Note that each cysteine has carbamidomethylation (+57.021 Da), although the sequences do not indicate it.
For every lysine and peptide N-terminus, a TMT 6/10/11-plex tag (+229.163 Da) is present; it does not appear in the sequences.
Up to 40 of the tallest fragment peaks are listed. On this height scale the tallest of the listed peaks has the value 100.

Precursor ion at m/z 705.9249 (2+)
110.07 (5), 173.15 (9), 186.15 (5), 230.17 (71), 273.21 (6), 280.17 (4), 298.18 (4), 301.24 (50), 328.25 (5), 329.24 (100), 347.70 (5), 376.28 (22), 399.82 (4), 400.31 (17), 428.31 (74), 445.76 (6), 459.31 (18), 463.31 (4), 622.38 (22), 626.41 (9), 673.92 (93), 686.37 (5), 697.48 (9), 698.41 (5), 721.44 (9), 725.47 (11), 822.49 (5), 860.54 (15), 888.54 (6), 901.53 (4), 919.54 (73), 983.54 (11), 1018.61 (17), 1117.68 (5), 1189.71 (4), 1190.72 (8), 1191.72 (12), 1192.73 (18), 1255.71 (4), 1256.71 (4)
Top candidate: VVPTVYM[Oxidation]K [confident, 99%]
Modifications: oxidation on M7
Elemental formula: C60[13C]8H113N11[15N]2O16S
Theoretical neutral mass: 1409.8358 Da
Precursor mass error: -0.4 ppm
Matched intensity: 85%
Cleavages seen: 6 of 7
Source protein: Endoplasmic reticulum-Golgi intermediate compartment protein (Ergic3, D3ZU83)
Protein positions: 342-349
Observed mass: 1409.835 Da
Explained peaks: 230.17 (whole tag), 280.17 (internal VPT-H2O), 298.18 (internal VPT), 301.24 (a1+), 329.24 (b1+), 376.28 (y1+), 400.31 (a2+), 428.31 (b2+), 459.31 (y2-CH4SO+), 622.38 (y3-CH4SO+), 626.41 (b4+), 673.92 (parent-CH4SO++), 686.37 (y3+), 697.48 (a5+), 721.44 (y4-CH4SO+), 725.47 (b5+), 822.49 (y5-CH4SO+), 860.54 (a6+), 888.54 (b6+), 919.54 (y6-CH4SO+), 983.54 (y6+), 1018.61 (y7-CH4SO+)

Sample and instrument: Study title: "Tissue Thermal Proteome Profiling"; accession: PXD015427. The analysed material came from Rattus norvegicus. Digestion enzyme: trypsin. Instrument: Q Exactive (fragmentation by HCD).